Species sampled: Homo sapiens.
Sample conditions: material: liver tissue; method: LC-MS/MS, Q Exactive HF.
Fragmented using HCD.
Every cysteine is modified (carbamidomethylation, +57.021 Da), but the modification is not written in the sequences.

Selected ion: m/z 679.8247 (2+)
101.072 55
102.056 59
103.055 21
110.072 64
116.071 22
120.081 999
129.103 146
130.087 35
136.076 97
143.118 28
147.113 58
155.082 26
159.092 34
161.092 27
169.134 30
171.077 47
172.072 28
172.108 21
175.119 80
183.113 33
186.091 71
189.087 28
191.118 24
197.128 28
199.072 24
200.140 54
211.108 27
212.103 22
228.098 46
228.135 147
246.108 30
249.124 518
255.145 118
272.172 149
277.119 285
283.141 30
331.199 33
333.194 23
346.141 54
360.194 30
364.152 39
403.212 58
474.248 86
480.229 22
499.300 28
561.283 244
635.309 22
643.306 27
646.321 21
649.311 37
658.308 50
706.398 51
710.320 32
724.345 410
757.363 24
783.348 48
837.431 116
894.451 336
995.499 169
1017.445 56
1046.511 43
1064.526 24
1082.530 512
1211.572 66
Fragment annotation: 175.119 (y(1)), 272.172 (y(2)), 403.212 (y(3)), 474.248 (y(4)), 561.283 (y(5)), 724.345 (y(6)), 837.431 (y(7)), 894.451 (y(8)), 995.499 (y(9)), 1082.530 (y(10)), 1211.572 (y(11)), 277.119 (b(2)), 364.152 (b(3)), 635.309 (b(6)), 255.145 (y(2)-NH3), 1064.526 (y(10)-H2O), 346.141 (b(3)-H2O), 249.124 (a(2)), 161.092 (int ST-CO), 171.077 (int ST-H2O), 189.087 (int ST), 228.098 (int STG-H2O), 246.108 (int STG), 102.056 (Imm-E), 120.081 (Imm-F), 136.076 (Imm-Y)
Sequence: FESTGLYSAMPR
Conf.: very strong, 99%
Lower-ranked matches: none
PTMs: none
Molecular formula: C60H91N15O19S
Calculated monoisotopic mass: 1357.6336 Da
Mass error: +0.9 ppm
Matched intensity: 75%
Bond coverage: 11 of 11
Order not shown by the fragments: none